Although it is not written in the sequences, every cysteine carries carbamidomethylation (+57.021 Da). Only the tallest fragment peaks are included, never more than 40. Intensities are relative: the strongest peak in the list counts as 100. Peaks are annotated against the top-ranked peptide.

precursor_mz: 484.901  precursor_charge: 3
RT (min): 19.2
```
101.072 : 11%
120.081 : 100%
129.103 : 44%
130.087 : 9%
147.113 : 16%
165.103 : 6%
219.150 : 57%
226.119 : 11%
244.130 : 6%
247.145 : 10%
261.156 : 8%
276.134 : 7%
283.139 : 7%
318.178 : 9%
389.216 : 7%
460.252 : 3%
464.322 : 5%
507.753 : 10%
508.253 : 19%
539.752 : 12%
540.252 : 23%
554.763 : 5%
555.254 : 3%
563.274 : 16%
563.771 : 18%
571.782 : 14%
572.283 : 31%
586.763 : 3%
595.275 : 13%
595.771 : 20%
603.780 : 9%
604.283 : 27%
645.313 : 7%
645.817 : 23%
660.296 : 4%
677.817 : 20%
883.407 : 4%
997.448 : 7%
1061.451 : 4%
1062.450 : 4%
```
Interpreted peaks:
147.113 → y1
261.156 → y2
318.178 → y3
389.216 → y4
460.252 → y5
539.752 → y10(2+)
603.780 → y11(2+)
247.145 → b2
129.103 → y1-H2O
130.087 → y1-NH3
244.130 → y2-NH3
507.753 → y10-CH4SO(2+)
571.782 → y11-CH4SO(2+)
219.150 → a2
276.134 → internal FQ
101.072 → imm Q
120.081 → imm F
Call: VFQGEREM[+15.9949]AAGNK
Estimated probability: 99%
PTMs: oxidation on M8
Intensity explained: 55%
Backbone bonds with an ion: 7 of 12
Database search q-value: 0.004
Stretches of unproven order: V1-F2, G4-M8

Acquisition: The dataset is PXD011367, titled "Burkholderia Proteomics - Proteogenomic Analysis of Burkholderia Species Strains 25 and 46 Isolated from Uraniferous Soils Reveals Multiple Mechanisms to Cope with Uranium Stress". Sample origin: Burkholderia sp. H5.7(2011). The sample: strain: SRS-46; genome: SAMN08567954; material: cells; treatment: untreated (no uranium); dose: 0 µM uranium; time: 1 day; medium: 4 M medium with 0.04% yeast extract. Digestion enzyme: trypsin. Acquisition was done on Q Exactive.